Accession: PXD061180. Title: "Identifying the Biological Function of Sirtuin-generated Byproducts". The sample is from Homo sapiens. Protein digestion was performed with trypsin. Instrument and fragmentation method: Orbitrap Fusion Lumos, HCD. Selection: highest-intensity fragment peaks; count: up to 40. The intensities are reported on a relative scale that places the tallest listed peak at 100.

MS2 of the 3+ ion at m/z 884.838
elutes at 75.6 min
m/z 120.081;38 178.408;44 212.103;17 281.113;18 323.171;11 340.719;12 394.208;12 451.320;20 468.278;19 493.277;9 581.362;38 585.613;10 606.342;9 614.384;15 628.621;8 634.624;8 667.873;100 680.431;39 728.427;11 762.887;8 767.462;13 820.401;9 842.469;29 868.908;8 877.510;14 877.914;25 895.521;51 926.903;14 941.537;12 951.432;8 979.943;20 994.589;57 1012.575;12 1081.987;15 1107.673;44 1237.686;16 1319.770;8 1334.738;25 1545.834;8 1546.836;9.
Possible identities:
#1 [+304.2071]-YIVSQVLPNPPQAVNNYK[+304.2071]: confident, 99%
Modified residues: a TMTpro tag on the N-terminus and a TMTpro tag on K18; Calculated monoisotopic mass: 2651.4932 Da; Backbone bonds with an ion: 15 of 17; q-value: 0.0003; Protein match: Spindle and kinetochore-associated protein 3 (SKA3, Q8IX90); Location: 166-183; Taxon: Homo sapiens; Precursor neutral mass: 2651.492 Da; Order taken from the database: P8-N9, P11-Q12
Matched peaks:
m/z 120.081;38 [?] 178.408;44 [?] 212.103;17 [internal PN] 281.113;18 [?] 323.171;11 [internal PPQ] 340.719;12 [?] 394.208;12 [internal PPQA] 451.320;20 [y1] 468.278;19 [b1] 493.277;9 [internal PPQAV] 581.362;38 [b2] 585.613;10 [?] 606.342;9 [?] 614.384;15 [y2] 628.621;8 [?] 634.624;8 [?] 667.873;100 [y9^2] 680.431;39 [b3] 728.427;11 [y3] 762.887;8 [?] 767.462;13 [b4] 820.401;9 [?] 842.469;29 [y4] 868.908;8 [?] 877.510;14 [b5-18] 877.914;25 [?] 895.521;51 [b5] 926.903;14 [?] 941.537;12 [y5] 951.432;8 [?] 979.943;20 [?] 994.589;57 [b6] 1012.575;12 [y6] 1081.987;15 [?] 1107.673;44 [b7] 1237.686;16 [y8] 1319.770;8 [?] 1334.738;25 [y9] 1545.834;8 [y11] 1546.836;9 [y11 M+1].